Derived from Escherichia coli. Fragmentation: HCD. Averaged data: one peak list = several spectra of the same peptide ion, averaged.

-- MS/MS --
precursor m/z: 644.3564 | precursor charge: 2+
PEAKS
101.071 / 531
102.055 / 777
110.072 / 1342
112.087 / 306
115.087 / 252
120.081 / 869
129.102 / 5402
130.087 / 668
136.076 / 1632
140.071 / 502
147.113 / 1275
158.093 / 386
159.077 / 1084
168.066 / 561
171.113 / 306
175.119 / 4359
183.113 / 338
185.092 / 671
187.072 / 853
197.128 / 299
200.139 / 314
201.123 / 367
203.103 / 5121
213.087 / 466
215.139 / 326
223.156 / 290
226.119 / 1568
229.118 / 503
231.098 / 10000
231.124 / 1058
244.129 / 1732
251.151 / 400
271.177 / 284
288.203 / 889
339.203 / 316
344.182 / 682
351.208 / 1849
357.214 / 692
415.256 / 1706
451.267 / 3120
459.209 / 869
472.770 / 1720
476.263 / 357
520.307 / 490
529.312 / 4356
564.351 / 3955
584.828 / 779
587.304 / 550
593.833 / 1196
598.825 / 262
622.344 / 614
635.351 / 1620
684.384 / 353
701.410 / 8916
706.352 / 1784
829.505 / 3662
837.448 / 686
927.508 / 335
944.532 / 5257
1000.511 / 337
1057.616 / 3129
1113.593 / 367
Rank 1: TEIDKHIYLR
Confidence: 99%
Other possibilities: n/a
Modifications: none
Molecular formula: C58H94N16O17
Calculated monoisotopic mass: 1286.6983 Da
Share of listed intensity explained: 81%
Bond coverage: 9 of 9
Protein: NAD-dependent malic enzyme (maeA, P26616)
Protein positions: 69-78
Residues whose order the peaks leave open: none
Explained peaks: y1 (175.119); y2 (288.203); y3 (451.267); y4 (564.351); y5 (701.410); y5^2 (351.208); y6 (829.505); y6^2 (415.256); y7 (944.532); y7^2 (472.770); y8 (1057.616); y8^2 (529.312); y9^2 (593.833); b2 (231.098); b3 (344.182); b4 (459.209); b5 (587.304); b7 (837.448); b8 (1000.511); b9 (1113.593); y1-NH3 (158.093); y2-NH3 (271.177); y5-NH3 (684.384); y7-NH3 (927.508); y8-H2O^2 (520.307); y9-H2O^2 (584.828); b2-H2O (213.087); b6-H2O (706.352); a2 (203.103); p-H2O^2 (635.351); internal ID-CO (201.123); internal HI-CO (223.156); internal ID (229.118); internal DK (244.129); internal HI (251.151); internal IDK (357.214); immonium E (102.055); immonium H (110.072); immonium R-NH3 (112.087); immonium Y (136.076)